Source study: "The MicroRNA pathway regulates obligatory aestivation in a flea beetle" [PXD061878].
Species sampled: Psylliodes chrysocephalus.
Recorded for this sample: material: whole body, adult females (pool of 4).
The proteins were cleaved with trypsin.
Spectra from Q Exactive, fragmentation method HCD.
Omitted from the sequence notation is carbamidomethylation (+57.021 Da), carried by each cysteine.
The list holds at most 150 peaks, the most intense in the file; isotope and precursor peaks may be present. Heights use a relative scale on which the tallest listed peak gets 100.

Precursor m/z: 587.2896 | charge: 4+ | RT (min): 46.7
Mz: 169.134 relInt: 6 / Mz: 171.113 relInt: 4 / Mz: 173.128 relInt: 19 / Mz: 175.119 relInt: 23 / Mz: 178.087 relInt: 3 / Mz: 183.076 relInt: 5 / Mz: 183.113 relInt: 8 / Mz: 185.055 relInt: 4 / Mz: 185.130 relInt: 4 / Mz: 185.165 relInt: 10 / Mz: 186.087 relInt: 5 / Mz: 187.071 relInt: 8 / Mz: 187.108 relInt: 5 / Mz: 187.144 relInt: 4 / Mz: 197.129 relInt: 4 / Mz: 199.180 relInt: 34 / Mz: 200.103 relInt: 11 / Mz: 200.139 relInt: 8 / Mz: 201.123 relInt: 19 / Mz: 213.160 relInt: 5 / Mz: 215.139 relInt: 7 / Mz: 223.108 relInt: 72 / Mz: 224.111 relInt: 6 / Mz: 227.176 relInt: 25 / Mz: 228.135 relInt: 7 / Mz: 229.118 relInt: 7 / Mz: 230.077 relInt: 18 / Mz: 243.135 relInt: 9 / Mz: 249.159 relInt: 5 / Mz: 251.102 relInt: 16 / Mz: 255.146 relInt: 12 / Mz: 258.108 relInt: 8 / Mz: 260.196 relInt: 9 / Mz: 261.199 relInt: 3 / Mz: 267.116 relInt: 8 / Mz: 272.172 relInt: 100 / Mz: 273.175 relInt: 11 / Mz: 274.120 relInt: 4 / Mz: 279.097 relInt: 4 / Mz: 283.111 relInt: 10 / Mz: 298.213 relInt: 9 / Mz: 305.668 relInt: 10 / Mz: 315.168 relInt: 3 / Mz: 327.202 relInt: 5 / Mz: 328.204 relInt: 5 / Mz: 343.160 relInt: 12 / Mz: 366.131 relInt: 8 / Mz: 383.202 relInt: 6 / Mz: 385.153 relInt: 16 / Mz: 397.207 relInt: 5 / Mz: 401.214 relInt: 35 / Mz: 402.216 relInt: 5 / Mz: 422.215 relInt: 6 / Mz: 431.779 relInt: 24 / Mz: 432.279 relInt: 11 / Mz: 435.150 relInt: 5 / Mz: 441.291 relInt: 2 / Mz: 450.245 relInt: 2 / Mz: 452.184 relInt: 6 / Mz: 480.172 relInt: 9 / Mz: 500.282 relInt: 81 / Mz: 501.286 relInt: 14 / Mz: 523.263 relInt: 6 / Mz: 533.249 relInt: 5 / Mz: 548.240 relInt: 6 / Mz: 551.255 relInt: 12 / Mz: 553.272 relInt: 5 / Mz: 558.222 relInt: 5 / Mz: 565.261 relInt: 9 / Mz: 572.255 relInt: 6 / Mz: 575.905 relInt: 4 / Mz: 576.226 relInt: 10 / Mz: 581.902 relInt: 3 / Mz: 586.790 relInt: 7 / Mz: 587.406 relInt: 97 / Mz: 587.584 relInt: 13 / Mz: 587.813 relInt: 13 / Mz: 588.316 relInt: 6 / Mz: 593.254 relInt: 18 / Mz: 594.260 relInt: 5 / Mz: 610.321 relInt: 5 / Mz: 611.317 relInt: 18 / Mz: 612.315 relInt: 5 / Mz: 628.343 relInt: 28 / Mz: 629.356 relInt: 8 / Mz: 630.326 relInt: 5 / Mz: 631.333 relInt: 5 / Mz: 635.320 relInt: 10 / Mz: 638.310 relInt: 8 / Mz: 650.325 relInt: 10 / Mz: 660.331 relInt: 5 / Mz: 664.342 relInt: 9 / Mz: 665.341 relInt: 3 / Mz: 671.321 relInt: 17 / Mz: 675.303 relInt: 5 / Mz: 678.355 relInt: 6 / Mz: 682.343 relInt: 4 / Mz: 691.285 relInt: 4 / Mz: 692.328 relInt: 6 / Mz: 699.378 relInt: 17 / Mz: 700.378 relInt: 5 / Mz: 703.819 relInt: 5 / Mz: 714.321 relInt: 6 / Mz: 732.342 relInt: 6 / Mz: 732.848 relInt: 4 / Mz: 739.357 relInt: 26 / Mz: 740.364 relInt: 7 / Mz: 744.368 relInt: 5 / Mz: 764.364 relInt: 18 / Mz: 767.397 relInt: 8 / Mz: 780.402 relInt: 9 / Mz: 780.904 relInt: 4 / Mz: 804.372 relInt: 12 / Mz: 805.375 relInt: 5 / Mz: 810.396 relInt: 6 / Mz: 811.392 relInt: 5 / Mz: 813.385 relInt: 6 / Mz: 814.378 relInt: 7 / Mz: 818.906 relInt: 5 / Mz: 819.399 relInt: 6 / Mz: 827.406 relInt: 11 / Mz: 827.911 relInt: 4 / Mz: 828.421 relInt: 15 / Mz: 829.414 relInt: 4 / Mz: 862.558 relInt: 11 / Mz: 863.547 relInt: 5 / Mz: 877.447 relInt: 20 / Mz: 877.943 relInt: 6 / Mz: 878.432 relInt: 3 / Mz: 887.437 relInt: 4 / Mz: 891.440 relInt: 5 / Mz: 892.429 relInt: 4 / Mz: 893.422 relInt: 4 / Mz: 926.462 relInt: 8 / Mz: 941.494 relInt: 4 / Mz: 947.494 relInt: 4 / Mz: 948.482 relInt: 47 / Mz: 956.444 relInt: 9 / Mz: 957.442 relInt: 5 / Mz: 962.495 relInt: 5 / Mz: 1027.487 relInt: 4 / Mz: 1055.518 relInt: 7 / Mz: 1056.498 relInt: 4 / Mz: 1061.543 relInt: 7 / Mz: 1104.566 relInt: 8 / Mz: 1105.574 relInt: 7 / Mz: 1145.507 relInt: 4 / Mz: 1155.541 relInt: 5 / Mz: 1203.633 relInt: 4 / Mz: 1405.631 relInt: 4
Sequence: SYDNLVEGQHVYLEAQVEPR
Estimated confidence: almost certain
PTMs: none
Elemental formula: C103H156N28O35
Calculated mass: 2345.1288 Da
Precursor mass error: +0.2 ppm
Matched intensity: 47%
Backbone bonds with an ion: 15 of 19
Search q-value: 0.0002
Species: Psylliodes chrysocephalus
Precursor neutral mass: 2345.129 Da
Stretches of unproven order: S1-Y2, E7-H10
Ions assigned:
  175.119 y1
  272.172 y2
  401.214 y3
  500.282 y4
  628.343 y5
  699.378 y6
  828.421 y7
  1104.566 y9
  1203.633 y10
  877.447 y15^2+
  251.102 b2
  366.131 b3
  480.172 b4
  593.254 b5
  692.328 b6
  572.255 b10^2+
  1405.631 b12
  255.146 y2-NH3
  383.202 y3-H2O
  611.317 y5-NH3
  305.668 y5-H2O^2+
  818.906 y14-H2O^2+
  819.399 y14-NH3^2+
  576.226 b5-NH3
  675.303 b6-NH3
  223.108 a2
  565.261 a5
  185.165 internal LV-CO
  186.087 internal GQ
  187.071 internal EG
  200.103 internal AQ
  200.139 internal NL-CO
  201.123 internal VE-CO
  213.160 internal LV
  215.139 internal LE-CO
  228.135 internal NL
  229.118 internal VE
  230.077 internal DN
  243.135 internal LE
  279.097 internal YD
  327.202 internal NLV
  343.160 internal DNL
  422.215 internal GQHV
  224.111 a2 13C
  273.175 y2 13C
  402.216 y3 13C
  501.286 y4 13C
  594.260 b5 13C
  612.315 y5-NH3 13C
  700.378 y6 13C
  877.943 y15^2+ 13C
  1105.574 y9 13C